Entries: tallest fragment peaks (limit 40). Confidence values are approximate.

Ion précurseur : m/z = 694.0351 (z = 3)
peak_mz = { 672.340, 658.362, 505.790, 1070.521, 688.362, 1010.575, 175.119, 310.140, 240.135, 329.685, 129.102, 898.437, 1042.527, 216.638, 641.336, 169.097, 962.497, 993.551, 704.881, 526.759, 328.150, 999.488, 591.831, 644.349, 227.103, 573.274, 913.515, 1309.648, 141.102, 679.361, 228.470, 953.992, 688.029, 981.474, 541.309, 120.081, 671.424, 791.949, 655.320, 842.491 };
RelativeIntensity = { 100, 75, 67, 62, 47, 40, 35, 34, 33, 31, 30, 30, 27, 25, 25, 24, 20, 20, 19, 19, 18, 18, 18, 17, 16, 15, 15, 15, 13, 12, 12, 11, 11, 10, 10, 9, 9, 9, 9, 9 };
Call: RNTNSVPETAPAAIPET(+27.99)KR
How sure: 55%
Competing matches: RNTNSVPETAPAAIPETK(+27.99)R (20%)
The doubt is over which residue is modified.
Assignments for the leading candidate: 672.340 b6 | 658.362 y5 | 505.790 y9++ | 1070.521 b10 | 688.362 prec-NH3+++ | 1010.575 y9 | 175.119 y1 | 310.140 internal PET-H2O | 240.135 internal APA | 329.685 y5++ | 898.437 b8 | 1042.527 a10 | 641.336 y5-NH3 | 169.097 internal AP | 962.497 y18++ | 993.551 y9-NH3 | 704.881 y13++ | 526.759 b10-H2O++ | 328.150 internal PET | 999.488 b9 | 591.831 y11++ | 644.349 a6 | 227.103 internal PE | 573.274 b5 | 913.515 y8 | 1309.648 b13 | 141.102 internal AP-CO | 953.992 y18-NH3++ | 688.029 prec-H2O+++ | 981.474 b9-H2O | 541.309 y10++ | 655.320 b13++ | 842.491 y7

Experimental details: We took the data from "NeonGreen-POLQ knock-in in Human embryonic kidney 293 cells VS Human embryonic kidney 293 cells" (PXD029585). Biological source: Homo sapiens. The sample: strain: HEK-293T; material: nuclear extract; extract: mNeonGreen-Trap immunoprecipitation. Cleaved with trypsin. Peptides were fragmented with HCD and the spectra were recorded on Orbitrap Exploris 480.